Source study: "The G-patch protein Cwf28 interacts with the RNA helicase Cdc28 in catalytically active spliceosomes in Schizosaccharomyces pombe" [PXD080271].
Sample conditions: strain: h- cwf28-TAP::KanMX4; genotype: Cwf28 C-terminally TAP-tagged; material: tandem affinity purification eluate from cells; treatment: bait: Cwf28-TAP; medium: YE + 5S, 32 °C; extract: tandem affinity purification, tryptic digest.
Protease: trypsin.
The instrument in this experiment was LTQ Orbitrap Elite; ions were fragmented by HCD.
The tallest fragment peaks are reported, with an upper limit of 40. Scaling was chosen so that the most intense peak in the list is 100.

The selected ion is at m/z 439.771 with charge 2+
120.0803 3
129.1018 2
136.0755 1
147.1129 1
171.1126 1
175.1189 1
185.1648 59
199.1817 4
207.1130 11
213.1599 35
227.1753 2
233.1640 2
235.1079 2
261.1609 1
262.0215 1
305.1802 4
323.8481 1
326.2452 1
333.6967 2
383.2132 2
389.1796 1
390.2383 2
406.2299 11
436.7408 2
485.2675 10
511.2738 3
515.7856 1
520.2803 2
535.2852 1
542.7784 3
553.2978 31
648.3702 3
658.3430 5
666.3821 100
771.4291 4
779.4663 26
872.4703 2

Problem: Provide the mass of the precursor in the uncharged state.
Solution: 877.527 Da. Working: subtract the proton mass 1.00728 from the m/z, then multiply by 2.

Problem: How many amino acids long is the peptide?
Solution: 8 residues in total.

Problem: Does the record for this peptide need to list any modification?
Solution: No, none.

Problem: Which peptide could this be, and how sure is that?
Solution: VLIFTGTK
Confidence: 99%
Close rivals: nothing close

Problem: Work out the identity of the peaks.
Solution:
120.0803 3 imm. F
129.1018 2 y1-H2O+
136.0755 1 none
147.1129 1 y1+
171.1126 1 none
175.1189 1 none
185.1648 59 a2+
199.1817 4 int(LI-CO)
207.1130 11 none
213.1599 35 b2+
227.1753 2 int(LI)
233.1640 2 int(IF-CO)
235.1079 2 none
261.1609 1 int(IF)
262.0215 1 none
305.1802 4 y3+
323.8481 1 none
326.2452 1 b3+
333.6967 2 y6++
383.2132 2 none
389.1796 1 none
390.2383 2 y7++
406.2299 11 y4+
436.7408 2 none
485.2675 10 none
511.2738 3 none
515.7856 1 none
520.2803 2 none
535.2852 1 y5-H2O+
542.7784 3 none
553.2978 31 y5+
648.3702 3 y6-H2O+
658.3430 5 none
666.3821 100 y6+
771.4291 4 none
779.4663 26 y7+
872.4703 2 none

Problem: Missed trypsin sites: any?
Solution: No site was missed.

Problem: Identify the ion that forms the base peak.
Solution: The m/z 666.3821 peak is y6+, meaning the last 6 residues (IFTGTK), charge 1+.